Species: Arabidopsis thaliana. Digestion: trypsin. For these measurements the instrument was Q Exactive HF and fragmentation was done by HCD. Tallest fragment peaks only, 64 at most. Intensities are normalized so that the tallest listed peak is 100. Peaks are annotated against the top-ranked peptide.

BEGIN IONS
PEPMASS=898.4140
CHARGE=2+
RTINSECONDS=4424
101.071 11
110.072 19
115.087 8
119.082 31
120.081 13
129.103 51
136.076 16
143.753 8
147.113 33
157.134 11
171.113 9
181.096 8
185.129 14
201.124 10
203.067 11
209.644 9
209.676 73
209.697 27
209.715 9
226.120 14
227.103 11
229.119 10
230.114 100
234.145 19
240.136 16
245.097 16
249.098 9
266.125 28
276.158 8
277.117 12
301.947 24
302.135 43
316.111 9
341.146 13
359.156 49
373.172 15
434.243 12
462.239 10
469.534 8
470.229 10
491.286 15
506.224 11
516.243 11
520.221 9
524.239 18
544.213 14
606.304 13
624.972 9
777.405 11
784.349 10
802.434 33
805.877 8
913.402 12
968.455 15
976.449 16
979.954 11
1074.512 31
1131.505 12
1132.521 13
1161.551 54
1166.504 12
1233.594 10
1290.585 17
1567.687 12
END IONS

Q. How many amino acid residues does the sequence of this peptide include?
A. It has 14 residues.

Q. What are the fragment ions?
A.
mz,ion
101.071,immonium Q
120.081,immonium F
129.103,y1-H2O
136.076,immonium Y
147.113,y1
230.114,b2
276.158,y2
341.146,b3-H2O
359.156,b3
506.224,b4
524.239,y4
1161.551,y9
1290.585,y10

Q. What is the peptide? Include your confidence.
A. TQEFEPTYLYTM(ox)EK
Confidence in the match: 90%

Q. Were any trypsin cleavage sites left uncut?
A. No missed cleavages.

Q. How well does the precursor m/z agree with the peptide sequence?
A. The calculated value is m/z 898.4084, and the resulting error is +6.2 ppm.